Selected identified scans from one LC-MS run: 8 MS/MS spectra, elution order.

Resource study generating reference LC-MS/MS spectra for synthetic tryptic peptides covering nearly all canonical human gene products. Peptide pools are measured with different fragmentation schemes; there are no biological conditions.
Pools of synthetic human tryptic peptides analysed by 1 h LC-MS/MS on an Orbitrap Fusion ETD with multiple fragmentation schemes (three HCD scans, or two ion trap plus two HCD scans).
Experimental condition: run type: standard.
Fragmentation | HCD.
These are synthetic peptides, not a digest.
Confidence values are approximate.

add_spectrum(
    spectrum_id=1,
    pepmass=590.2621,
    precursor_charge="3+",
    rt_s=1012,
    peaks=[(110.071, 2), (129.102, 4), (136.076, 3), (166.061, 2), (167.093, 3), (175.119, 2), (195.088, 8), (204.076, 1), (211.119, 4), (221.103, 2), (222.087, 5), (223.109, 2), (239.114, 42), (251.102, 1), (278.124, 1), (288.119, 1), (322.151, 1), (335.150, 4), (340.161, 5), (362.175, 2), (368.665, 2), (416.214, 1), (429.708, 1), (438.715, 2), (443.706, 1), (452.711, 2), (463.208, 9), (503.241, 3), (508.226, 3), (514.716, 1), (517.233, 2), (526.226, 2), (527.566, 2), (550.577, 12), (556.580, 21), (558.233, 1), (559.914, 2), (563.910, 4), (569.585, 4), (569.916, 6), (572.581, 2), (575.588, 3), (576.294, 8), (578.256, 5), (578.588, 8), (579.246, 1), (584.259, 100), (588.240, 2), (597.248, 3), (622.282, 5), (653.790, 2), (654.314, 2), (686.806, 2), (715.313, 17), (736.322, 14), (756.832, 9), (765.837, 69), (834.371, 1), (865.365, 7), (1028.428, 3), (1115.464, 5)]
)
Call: THTGEKSYEC[+57.0215]LQC[+57.0215]R - confident
Molecular formula: C71H113N23O26S2
Intensity explained: 82%
Stretches of unproven order: none
Fragment matches:
- 110.071: Imm-H
- 136.076: Imm-Y
- 175.119: y1
- 211.119: a2
- 221.103: b2-H2O
- 223.109: internal SY-CO
- 239.114: b2
- 251.102: internal SY
- 288.119: internal TGE
- 322.151: b3-H2O
- 335.150: y2
- 340.161: b3
- 362.175: b7-H2O++
- 368.665: y5++
- 416.214: internal TGEK
- 443.706: b8-H2O++
- 452.711: b8++
- 463.208: y3
- 508.226: b9-H2O++
- 514.716: y7++
- 517.233: b9++
- 526.226: b5
- 556.580: y13+++
- 558.233: y8++
- 576.294: y4
- 584.259: precursor-H2O+++
- 588.240: b10-H2O++
- 597.248: b10++
- 622.282: y9++
- 653.790: b11++
- 654.314: b6
- 686.806: y10++
- 715.313: y11++
- 736.322: y5
- 756.832: y12-H2O++
- 765.837: y12++
- 834.371: y13++
- 865.365: y6
- 1028.428: y7
- 1115.464: y8

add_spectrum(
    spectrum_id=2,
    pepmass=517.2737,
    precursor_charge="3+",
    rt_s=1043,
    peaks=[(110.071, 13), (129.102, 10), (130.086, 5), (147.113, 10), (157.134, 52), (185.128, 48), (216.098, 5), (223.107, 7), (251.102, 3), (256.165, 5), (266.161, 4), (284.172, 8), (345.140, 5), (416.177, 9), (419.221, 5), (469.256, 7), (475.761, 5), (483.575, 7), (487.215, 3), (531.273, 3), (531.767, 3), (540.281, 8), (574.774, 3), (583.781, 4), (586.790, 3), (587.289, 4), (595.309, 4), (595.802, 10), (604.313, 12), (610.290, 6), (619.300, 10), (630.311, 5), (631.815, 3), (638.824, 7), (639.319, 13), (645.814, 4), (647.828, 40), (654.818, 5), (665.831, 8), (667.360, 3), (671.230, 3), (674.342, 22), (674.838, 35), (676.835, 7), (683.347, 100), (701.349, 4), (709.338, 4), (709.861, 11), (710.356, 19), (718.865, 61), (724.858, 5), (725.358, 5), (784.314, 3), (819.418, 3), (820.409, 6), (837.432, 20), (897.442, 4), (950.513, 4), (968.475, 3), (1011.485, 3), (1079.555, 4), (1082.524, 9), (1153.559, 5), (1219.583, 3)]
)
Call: LAASQEIPRDANHK - confident
Molecular formula: C65H108N22O22
Intensity explained: 81%
Stretches of unproven order: P8-D10, A11-N12
Fragment matches:
- 110.071: Imm-H
- 129.102: y1-H2O
- 130.086: y1-NH3
- 147.113: y1
- 157.134: a2
- 185.128: b2
- 216.098: internal SQ
- 256.165: b3
- 266.161: y2-H2O
- 284.172: y2
- 345.140: internal SQE
- 416.177: internal ASQE
- 419.221: y7++
- 469.256: y4
- 475.761: y8++
- 531.273: y9-H2O++
- 531.767: y9-NH3++
- 540.281: y9++
- 595.309: y10-H2O++
- 595.802: y10-NH3++
- 604.313: y10++
- 638.824: y11-H2O++
- 639.319: y11-NH3++
- 647.828: y11++
- 674.342: y12-H2O++
- 674.838: y12-NH3++
- 683.347: y12++
- 709.861: y13-H2O++
- 710.356: y13-NH3++
- 718.865: y13++
- 819.418: y7-H2O
- 820.409: y7-NH3
- 837.432: y7
- 950.513: y8
- 1079.555: y9

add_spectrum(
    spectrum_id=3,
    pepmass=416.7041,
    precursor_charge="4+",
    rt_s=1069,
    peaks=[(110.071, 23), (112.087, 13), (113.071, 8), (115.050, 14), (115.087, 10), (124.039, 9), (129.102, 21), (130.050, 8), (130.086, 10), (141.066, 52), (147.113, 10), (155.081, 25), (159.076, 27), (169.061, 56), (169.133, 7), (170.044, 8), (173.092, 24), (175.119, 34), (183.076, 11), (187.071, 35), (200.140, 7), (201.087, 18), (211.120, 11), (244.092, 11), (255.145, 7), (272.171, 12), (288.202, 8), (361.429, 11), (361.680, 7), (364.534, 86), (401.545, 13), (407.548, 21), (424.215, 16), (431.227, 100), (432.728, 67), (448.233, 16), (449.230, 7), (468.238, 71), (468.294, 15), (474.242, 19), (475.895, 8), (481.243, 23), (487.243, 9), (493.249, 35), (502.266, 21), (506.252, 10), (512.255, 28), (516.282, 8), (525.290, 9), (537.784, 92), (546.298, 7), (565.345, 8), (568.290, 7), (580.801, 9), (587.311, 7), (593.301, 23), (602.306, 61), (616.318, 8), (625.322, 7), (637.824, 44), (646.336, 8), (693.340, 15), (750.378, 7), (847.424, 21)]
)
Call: EGGEAEARPYRC[+57.0215]LR - confident
Molecular formula: C68H110N24O23S
Intensity explained: 64%
Stretches of unproven order: A7-R8, P9-R11
Fragment matches:
- 112.087: Imm-R-NH3
- 115.050: internal GG
- 159.076: a2
- 169.061: b2-H2O
- 173.092: internal EA-CO
- 175.119: y1
- 183.076: internal EA-H2O
- 187.071: b2
- 201.087: internal EA
- 244.092: b3
- 288.202: y2
- 364.534: y8+++
- 407.548: y9+++
- 424.215: y6-NH3++
- 431.227: y10+++
- 432.728: y6++
- 448.233: y3
- 474.242: y11+++
- 493.249: y12+++
- 502.266: y7-NH3++
- 512.255: y13+++
- 537.784: y8-NH3++
- 546.298: y8++
- 587.311: y4-NH3
- 602.306: y9-NH3++
- 637.824: y10-NH3++
- 646.336: y10++
- 847.424: y6-NH3

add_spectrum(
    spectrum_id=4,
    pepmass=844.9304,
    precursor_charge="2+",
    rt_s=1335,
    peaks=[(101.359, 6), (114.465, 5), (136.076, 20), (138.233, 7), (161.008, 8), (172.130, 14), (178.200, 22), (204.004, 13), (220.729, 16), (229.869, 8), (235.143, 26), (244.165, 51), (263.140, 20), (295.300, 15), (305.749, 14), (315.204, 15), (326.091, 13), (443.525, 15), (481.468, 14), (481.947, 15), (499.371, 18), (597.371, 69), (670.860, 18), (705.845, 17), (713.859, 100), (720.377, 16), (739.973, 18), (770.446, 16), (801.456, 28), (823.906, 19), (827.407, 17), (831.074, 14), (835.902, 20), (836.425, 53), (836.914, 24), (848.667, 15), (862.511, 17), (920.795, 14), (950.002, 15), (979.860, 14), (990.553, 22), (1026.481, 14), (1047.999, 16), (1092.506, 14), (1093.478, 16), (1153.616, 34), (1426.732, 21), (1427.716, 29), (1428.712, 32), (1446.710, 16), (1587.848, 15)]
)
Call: YVSWYQQHPGKAPK - probable
Molecular formula: C80H113N21O20
Intensity explained: 42%
Stretches of unproven order: Y1-V2, S3-W4, Q6-H8, P9-K11, P13-K14
Fragment matches:
- 136.076: Imm-Y
- 235.143: a2
- 244.165: y2
- 263.140: b2
- 315.204: y3
- 597.371: y6
- 713.859: y12++
- 836.425: precursor-NH3++
- 990.553: y9
- 1092.506: b8
- 1153.616: y10
- 1426.732: y12

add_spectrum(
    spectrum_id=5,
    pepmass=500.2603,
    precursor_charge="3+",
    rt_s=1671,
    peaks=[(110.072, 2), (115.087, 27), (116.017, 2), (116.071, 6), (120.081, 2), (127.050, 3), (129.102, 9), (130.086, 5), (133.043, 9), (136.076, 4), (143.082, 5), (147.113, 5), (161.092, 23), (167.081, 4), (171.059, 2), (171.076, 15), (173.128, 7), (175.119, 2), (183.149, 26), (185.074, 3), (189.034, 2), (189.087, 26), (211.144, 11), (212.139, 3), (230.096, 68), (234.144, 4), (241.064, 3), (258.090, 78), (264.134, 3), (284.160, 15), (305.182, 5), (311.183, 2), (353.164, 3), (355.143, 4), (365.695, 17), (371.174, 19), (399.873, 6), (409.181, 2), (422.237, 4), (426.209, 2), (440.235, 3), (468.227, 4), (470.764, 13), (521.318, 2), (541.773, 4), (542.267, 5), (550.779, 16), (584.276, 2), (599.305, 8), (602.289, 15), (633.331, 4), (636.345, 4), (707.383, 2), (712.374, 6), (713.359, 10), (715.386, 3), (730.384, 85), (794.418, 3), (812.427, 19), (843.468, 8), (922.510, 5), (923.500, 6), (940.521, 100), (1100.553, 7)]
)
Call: TSLPC[+57.0215]PLPGRDASK - confident
Molecular formula: C63H107N19O21S
Intensity explained: 83%
Stretches of unproven order: T1-S2, G9-D11
Fragment matches:
- 129.102: y1-H2O
- 130.086: y1-NH3
- 133.043: Imm-C(cam)
- 147.113: y1
- 161.092: a2
- 171.076: b2-H2O
- 183.149: internal LP-CO
- 189.087: b2
- 211.144: internal LP
- 230.096: internal PC[+57.0215]-CO
- 234.144: y2
- 258.090: internal PC[+57.0215]
- 284.160: b3-H2O
- 305.182: y3
- 311.183: internal PGR
- 355.143: internal PC[+57.0215]P
- 365.695: y7++
- 371.174: internal LPC[+57.0215]
- 399.873: y11+++
- 422.237: y8++
- 426.209: internal PGRD
- 468.227: internal LPC[+57.0215]P
- 470.764: y9++
- 521.318: internal PLPGR
- 541.773: y10-H2O++
- 542.267: y10-NH3++
- 550.779: y10++
- 584.276: internal PGRDAS
- 599.305: y11++
- 633.331: y6
- 636.345: internal PLPGRD
- 712.374: y7-H2O
- 713.359: y7-NH3
- 730.384: y7
- 843.468: y8
- 922.510: y9-H2O
- 923.500: y9-NH3
- 940.521: y9
- 1100.553: y10

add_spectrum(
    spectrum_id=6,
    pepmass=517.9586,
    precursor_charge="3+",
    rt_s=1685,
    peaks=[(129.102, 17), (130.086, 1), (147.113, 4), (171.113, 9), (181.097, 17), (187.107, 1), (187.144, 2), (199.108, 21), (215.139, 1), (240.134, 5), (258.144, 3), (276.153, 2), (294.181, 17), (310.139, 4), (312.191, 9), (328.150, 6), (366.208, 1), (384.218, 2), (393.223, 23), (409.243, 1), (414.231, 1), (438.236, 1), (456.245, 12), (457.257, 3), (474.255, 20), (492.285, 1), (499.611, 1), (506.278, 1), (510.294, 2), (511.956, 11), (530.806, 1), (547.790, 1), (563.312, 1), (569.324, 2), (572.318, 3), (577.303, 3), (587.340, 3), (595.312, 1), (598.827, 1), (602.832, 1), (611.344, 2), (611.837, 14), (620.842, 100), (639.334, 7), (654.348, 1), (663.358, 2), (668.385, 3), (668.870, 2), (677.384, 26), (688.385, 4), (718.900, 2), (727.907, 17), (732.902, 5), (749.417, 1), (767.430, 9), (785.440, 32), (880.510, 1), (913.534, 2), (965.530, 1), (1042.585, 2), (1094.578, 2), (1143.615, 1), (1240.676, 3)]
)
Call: PTIPTEKPTIPTEK - confident
Molecular formula: C70H118N16O23
Intensity explained: 93%
Stretches of unproven order: P11-T12
Fragment matches:
- 129.102: y1-H2O
- 130.086: y1-NH3
- 147.113: y1
- 171.113: a2
- 181.097: b2-H2O
- 187.144: internal TI-CO
- 199.108: b2
- 215.139: internal TI
- 258.144: y2-H2O
- 276.153: y2
- 294.181: b3-H2O
- 310.139: internal PTE-H2O
- 312.191: b3
- 328.150: internal PTE
- 384.218: b7++
- 393.223: y7++
- 409.243: b4
- 414.231: y11+++
- 456.245: y4-H2O
- 474.255: y4
- 492.285: b5-H2O
- 510.294: b5
- 511.956: precursor-H2O+++
- 530.806: b10-H2O++
- 563.312: y10-H2O++
- 569.324: y5-H2O
- 572.318: y10++
- 587.340: y5
- 611.837: y11-H2O++
- 620.842: y11++
- 639.334: b6
- 654.348: internal PTEKPT
- 668.385: y12-H2O++
- 668.870: y12-NH3++
- 677.384: y12++
- 688.385: y6
- 718.900: y13-H2O++
- 727.907: y13++
- 749.417: b7-H2O
- 767.430: b7
- 785.440: y7
- 913.534: y8
- 965.530: b9
- 1042.585: y9
- 1143.615: y10
- 1240.676: y11

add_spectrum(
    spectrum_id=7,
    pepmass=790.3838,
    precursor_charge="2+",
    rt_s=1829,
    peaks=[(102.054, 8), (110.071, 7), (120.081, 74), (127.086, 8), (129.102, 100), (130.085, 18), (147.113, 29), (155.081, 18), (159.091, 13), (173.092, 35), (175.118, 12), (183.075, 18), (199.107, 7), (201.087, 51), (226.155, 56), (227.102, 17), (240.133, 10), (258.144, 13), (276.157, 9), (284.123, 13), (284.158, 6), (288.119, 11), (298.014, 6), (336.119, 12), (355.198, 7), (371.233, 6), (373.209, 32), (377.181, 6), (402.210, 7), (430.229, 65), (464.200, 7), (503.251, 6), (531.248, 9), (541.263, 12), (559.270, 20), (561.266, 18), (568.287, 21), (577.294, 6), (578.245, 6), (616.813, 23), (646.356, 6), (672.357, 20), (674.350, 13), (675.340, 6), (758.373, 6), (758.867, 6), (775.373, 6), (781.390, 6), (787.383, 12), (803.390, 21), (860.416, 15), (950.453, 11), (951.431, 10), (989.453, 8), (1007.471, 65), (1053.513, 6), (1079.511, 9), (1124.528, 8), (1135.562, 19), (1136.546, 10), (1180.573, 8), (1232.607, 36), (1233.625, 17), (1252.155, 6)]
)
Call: EAFPKGYDIEGPEK - confident
Molecular formula: C72H106N16O24
Intensity explained: 78%
Stretches of unproven order: E1-A2
Fragment matches:
- 102.054: a1
- 120.081: Imm-F
- 127.086: internal GP-CO
- 129.102: y1-H2O
- 130.085: y1-NH3
- 147.113: y1
- 155.081: internal GP
- 173.092: a2
- 183.075: b2-H2O
- 199.107: internal PE-CO
- 201.087: b2
- 226.155: internal PK
- 227.102: internal PE
- 258.144: y2-H2O
- 276.157: y2
- 284.123: internal EGP
- 336.119: internal GYD
- 355.198: y3-H2O
- 373.209: y3
- 430.229: y4
- 541.263: y5-H2O
- 559.270: y5
- 561.266: internal PKGYD
- 568.287: y10++
- 616.813: y11++
- 672.357: y6
- 674.350: internal PKGYDI
- 775.373: b7-H2O
- 781.390: precursor-H2O++
- 787.383: y7
- 950.453: y8
- 989.453: y9-H2O
- 1007.471: y9
- 1135.562: y10
- 1232.607: y11

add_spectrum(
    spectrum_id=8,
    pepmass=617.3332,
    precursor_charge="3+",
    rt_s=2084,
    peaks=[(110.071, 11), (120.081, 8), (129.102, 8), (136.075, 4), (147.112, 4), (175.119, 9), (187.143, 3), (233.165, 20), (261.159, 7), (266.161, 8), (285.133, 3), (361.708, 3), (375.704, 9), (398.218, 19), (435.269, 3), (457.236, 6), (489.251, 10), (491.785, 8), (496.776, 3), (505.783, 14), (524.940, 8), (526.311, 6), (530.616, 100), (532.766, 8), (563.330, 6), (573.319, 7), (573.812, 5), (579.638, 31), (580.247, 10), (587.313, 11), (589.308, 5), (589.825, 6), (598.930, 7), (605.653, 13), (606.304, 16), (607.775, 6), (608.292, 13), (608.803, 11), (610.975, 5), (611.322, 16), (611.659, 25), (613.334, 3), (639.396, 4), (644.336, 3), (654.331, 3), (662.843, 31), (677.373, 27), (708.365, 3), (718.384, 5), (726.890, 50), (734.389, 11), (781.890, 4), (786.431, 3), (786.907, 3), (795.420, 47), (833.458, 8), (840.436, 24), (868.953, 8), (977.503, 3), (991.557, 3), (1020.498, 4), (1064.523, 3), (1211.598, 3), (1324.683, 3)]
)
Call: LFHKLFSHYNQFIR - confident
Molecular formula: C90H128N24O19
Intensity explained: 75%
Stretches of unproven order: none
Fragment matches:
- 110.071: Imm-H
- 120.081: Imm-F
- 136.075: Imm-Y
- 175.119: y1
- 233.165: a2
- 261.159: b2
- 266.161: internal HK
- 285.133: internal FH
- 398.218: b3
- 435.269: y3
- 489.251: y7++
- 496.776: b8-H2O++
- 505.783: b8++
- 526.311: b4
- 530.616: y12+++
- 532.766: y8++
- 563.330: y4
- 579.638: y13+++
- 587.313: b9++
- 606.304: y9++
- 611.659: precursor-NH3+++
- 639.396: b5
- 644.336: b10++
- 654.331: y10-NH3++
- 662.843: y10++
- 677.373: y5
- 708.365: b11++
- 718.384: y11-NH3++
- 726.890: y11++
- 781.890: b12++
- 786.907: y12-NH3++
- 795.420: y12++
- 840.436: y6
- 868.953: y13++
- 977.503: y7
- 1064.523: y8
- 1211.598: y9
- 1324.683: y10